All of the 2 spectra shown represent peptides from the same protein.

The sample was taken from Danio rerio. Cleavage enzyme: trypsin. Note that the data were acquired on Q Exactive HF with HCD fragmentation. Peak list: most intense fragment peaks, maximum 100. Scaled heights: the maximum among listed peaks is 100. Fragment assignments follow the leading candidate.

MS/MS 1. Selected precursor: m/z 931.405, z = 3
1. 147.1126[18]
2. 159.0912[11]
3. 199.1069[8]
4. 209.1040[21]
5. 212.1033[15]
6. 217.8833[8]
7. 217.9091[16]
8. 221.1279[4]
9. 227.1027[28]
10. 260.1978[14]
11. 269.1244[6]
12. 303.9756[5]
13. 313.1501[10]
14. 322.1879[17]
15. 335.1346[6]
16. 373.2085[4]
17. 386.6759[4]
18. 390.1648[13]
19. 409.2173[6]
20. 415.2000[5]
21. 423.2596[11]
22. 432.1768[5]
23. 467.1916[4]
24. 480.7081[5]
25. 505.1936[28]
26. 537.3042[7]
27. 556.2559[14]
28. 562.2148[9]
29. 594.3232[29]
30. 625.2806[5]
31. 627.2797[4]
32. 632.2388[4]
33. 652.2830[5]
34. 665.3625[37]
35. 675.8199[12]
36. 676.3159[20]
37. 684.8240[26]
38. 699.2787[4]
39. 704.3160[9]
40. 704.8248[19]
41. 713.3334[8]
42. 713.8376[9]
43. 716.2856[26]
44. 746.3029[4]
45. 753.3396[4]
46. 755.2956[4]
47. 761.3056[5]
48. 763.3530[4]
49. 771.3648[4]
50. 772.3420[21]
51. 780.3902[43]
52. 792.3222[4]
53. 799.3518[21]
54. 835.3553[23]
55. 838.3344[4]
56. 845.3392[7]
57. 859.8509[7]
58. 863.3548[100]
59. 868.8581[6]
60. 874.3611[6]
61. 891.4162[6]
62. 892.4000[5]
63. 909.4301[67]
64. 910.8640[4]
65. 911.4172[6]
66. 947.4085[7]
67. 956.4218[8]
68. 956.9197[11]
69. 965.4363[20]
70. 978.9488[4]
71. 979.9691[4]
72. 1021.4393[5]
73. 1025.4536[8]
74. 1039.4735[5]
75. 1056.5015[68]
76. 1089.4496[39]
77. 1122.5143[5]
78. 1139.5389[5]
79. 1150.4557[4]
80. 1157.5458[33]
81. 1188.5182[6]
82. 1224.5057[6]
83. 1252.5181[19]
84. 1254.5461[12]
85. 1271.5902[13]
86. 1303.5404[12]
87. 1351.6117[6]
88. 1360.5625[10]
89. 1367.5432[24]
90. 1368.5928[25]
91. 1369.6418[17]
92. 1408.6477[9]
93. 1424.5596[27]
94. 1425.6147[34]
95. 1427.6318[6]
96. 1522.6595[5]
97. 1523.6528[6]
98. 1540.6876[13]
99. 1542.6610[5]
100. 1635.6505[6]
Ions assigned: {"147.1126": "y1", "199.1069": "PE-CO internal", "209.1040": "b2", "212.1033": "PN internal", "227.1027": "PE internal", "260.1978": "y2", "269.1244": "GPN internal", "313.1501": "PNT internal", "322.1879": "b3", "335.1346": "GNY internal", "390.1648": "PEY internal", "409.2173": "b4", "423.2596": "y3", "432.1768": "b7++", "480.7081": "b8++", "505.1936": "PEYD internal", "537.3042": "y4", "556.2559": "b5", "562.2148": "PEYDG internal", "594.3232": "y5", "652.2830": "b6-CH4SO", "665.3625": "y6", "675.8199": "y12-H2O++", "676.3159": "y12-NH3++", "684.8240": "y12++", "704.8248": "y13-NH3++", "713.3334": "y13++", "713.8376": "y13++ iso1", "716.2856": "b6", "761.3056": "b13++", "763.3530": "y7-NH3", "780.3902": "y7", "799.3518": "b7-CH4SO", "835.3553": "a7", "845.3392": "b7-H2O", "859.8509": "b15-H2O++", "863.3548": "b7", "868.8581": "b15++", "891.4162": "y8-H2O", "892.4000": "y8-NH3", "909.4301": "y8", "956.4218": "y17-H2O++", "956.9197": "y17-NH3++", "965.4363": "y17++", "1025.4536": "b9-CH4SO", "1039.4735": "y9-NH3", "1056.5015": "y9", "1089.4496": "b9", "1139.5389": "y10-H2O", "1157.5458": "y10", "1188.5182": "b10-CH4SO", "1252.5181": "b10", "1271.5902": "y11", "1303.5404": "b11-CH4SO", "1351.6117": "y12-NH3", "1360.5625": "b12-CH4SO", "1367.5432": "b11", "1408.6477": "y13-NH3", "1424.5596": "b12", "1523.6528": "y14-NH3", "1540.6876": "y14", "1635.6505": "b14"}
Likeliest peptide: AHLSM[Oxidation]C[Carbamidomethyl]FPEYDGPNTFEDAGNYIK
Match confidence: confident, 99%
Also possible: -

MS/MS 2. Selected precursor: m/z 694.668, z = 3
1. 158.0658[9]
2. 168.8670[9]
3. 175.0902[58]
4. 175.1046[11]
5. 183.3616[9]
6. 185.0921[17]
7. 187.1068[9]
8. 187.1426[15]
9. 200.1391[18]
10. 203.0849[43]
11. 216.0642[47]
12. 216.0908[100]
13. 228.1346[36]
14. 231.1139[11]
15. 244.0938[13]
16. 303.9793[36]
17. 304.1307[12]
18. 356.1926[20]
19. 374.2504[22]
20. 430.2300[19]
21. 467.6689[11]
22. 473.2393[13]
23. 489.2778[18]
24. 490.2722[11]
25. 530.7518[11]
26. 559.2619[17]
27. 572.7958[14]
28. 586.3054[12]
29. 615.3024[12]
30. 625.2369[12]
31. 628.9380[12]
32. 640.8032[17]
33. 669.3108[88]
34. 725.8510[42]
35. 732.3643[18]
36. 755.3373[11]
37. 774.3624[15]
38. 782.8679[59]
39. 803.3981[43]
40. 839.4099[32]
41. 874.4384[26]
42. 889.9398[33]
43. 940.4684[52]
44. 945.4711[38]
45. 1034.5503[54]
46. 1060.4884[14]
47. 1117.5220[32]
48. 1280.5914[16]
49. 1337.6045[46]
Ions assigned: {"175.0902": "a2", "200.1391": "LN-CO internal", "203.0849": "b2", "228.1346": "LN internal", "244.0938": "QD internal", "304.1307": "b3", "374.2504": "y3", "430.2300": "TTLN internal", "473.2393": "y9++", "489.2778": "y4", "530.7518": "y10++", "559.2619": "y11++", "640.8032": "y12++", "669.3108": "y13++", "725.8510": "y14++", "732.3643": "y6", "774.3624": "y15-NH3++", "782.8679": "y15++", "803.3981": "y7", "839.4099": "y16++", "874.4384": "y8", "889.9398": "y17++", "940.4684": "y18++", "945.4711": "y9", "1060.4884": "y10", "1117.5220": "y11", "1280.5914": "y12", "1337.6045": "y13"}
Likeliest peptide: AMTTLNIGYGDAAAQDDARK
Match confidence: confident, 99%
Also possible: -

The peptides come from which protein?
Guanine nucleotide-binding protein (G protein), alpha transducing activity polypeptide 1 (gnat1, Q90WX6).

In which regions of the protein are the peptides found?
AMTTLNIGYGDAAAQDDARK (83-102), AHLSMCFPEYDGPNTFEDAGNYIK (277-300).

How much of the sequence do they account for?
13%, that is 44 of 350 residues.